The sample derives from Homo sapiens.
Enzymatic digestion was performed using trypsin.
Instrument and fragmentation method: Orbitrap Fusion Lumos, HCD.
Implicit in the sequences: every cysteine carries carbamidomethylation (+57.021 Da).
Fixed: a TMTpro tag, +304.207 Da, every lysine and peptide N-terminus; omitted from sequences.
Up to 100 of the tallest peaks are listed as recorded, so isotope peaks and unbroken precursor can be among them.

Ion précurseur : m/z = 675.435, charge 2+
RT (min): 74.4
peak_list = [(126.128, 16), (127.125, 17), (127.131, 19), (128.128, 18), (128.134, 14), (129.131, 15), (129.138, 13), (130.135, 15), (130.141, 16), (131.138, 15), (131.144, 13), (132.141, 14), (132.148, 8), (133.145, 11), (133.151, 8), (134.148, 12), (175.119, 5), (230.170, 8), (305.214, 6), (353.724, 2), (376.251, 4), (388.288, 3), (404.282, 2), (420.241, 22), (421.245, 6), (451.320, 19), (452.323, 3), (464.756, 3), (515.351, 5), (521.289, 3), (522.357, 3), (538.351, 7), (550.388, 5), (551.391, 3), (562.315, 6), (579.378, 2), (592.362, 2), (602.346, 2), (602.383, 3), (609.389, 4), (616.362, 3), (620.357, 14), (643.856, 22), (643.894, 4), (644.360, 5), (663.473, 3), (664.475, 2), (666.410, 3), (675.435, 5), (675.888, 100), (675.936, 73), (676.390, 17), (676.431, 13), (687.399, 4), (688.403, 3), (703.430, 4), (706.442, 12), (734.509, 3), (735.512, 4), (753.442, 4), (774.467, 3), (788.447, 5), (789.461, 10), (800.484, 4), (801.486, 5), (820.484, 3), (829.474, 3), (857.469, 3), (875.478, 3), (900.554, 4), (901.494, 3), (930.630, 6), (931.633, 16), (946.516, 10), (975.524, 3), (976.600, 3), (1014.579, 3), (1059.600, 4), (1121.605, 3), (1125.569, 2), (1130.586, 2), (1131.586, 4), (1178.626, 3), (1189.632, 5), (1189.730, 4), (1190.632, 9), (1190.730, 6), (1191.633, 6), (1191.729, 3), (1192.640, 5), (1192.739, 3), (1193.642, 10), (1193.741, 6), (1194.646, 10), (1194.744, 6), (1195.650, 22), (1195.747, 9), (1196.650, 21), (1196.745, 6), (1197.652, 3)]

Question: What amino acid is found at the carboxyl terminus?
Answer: That is lysine (K).

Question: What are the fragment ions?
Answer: y1 451.320 | y2 550.388 | y3 663.473 | y4 734.509 | y6 930.630 | b1 420.241 | b3 616.362 | b4 687.399 | b5 800.484 | precursor^2+ 675.435 | cleaved tag 305.214 | reporter 126.128 | reporter 127.125 | reporter 127.131 | reporter 128.128 | reporter 128.134 | reporter 129.131 | reporter 129.138 | reporter 130.135 | reporter 130.141 | reporter 131.138 | reporter 131.144 | reporter 132.141 | reporter 132.148 | reporter 133.145 | reporter 133.151 | reporter 134.148 | b1 iso1 421.245 | y1 iso1 452.323 | y2 iso1 551.391 | b4 iso1 688.403

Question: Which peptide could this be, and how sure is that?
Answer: DPVAIVK, high
Probably co-isolated: AGEPLGVTFR (2+), giving y1 175.119 | b3 562.315 | y7 789.461 | b6 829.474 | y9 975.524